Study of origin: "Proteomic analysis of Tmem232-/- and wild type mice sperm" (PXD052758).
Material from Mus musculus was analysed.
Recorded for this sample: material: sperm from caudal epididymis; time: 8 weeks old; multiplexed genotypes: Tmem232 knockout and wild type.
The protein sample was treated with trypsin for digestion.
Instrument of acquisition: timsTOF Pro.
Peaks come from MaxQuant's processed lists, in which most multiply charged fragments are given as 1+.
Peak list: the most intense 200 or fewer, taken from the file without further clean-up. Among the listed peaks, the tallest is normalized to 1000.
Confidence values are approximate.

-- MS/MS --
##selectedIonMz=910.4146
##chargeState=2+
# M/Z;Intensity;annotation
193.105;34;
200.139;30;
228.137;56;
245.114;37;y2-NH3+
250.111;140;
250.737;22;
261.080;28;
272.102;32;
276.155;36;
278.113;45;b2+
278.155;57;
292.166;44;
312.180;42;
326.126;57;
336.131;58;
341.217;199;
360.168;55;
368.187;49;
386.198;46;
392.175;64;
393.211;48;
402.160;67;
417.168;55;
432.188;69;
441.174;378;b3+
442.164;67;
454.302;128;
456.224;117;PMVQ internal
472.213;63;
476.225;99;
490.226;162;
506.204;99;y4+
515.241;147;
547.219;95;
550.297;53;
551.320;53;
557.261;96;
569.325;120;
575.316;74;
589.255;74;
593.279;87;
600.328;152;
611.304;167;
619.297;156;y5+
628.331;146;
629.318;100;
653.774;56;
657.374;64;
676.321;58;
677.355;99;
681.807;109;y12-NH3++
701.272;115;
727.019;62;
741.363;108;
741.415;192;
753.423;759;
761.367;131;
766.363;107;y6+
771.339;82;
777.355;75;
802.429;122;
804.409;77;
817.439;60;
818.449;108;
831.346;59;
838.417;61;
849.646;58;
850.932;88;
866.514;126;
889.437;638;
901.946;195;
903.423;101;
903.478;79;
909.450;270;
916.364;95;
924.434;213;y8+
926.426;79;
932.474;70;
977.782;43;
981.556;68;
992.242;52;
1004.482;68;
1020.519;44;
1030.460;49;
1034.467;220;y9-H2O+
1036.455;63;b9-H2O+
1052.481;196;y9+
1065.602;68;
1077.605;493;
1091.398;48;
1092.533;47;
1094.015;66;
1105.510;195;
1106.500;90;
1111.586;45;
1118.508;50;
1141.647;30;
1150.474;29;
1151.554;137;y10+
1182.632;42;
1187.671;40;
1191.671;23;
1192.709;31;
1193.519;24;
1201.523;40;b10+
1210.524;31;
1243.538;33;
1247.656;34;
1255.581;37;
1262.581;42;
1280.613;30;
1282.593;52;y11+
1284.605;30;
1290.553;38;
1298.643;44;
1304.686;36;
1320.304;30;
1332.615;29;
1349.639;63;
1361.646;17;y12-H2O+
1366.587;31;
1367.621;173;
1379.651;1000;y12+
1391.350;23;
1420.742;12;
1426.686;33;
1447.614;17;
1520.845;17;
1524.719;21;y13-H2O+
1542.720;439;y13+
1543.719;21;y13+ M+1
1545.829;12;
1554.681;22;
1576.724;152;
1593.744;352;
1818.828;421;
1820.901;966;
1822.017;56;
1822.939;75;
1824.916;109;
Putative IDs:
#1 NYYPMVQSAFIEDDK 99%
Modifications: none
Precursor error: +0.7 ppm
Bonds covered: 9 of 14
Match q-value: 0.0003
Source protein: Epididymis-specific alpha-mannosidase (Man2b2, O54782)
Residues: 764-778
Protein's organism: Mus musculus
Order not fixed by the main ion series: N1-Y2, S8-A9, E12-K15